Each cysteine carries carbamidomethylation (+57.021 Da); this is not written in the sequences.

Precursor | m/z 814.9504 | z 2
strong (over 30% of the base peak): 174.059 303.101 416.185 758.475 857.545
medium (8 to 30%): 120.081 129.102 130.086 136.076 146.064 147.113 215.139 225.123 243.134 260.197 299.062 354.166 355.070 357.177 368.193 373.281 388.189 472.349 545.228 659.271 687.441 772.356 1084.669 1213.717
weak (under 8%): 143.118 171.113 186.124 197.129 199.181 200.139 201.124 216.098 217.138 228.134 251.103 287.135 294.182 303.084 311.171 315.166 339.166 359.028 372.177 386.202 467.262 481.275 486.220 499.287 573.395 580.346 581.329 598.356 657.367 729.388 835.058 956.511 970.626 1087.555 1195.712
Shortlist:
#1 (ac)-MELENIVANTVLLK [about even]
#2 (ac)-MEIENIVANTVLLK [about even]
Mass alone cannot separate the I and L versions.
Neutral mass: 1627.886 Da
Peak assignments, taking the likeliest candidate: {"y1-H2O": 129.102, "y1-NH3": 130.086, "int(VA-CO)": 143.118, "a1": 146.064, "y1": 147.113, "int(VA)": 171.113, "b1": 174.059, "int(NI-CO)": 200.139, "int(TV)": 201.124, "int(EL-CO)": 215.139, "int(NT)": 216.098, "int(EL-H2O)": 225.123, "int(NI)": 228.134, "int(EL)": 243.134, "y2": 260.197, "int(ANT)": 287.135, "b2": 303.101, "int(NTV)": 315.166, "int(LEN-H2O)": 339.166, "int(ELE-H2O)": 354.166, "int(LEN)": 357.177, "int(ELE)": 372.177, "y3": 373.281, "int(VANT)": 386.202, "a3": 388.189, "b3": 416.185, "y4": 472.349, "int(ELEN)": 486.220, "b4": 545.228, "y5": 573.395, "y11-H2O++": 598.356, "b5": 659.271, "y6": 687.441, "y7": 758.475, "b6": 772.356, "y8": 857.545, "y9": 970.626, "y10": 1084.669, "y11-H2O": 1195.712, "y11": 1213.717}

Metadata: The sample was prepared from Dicentrarchus labrax. Sample conditions: material: liver; time: 85 days of feeding. Protein cleavage by trypsin. Instrument of acquisition: Q Exactive.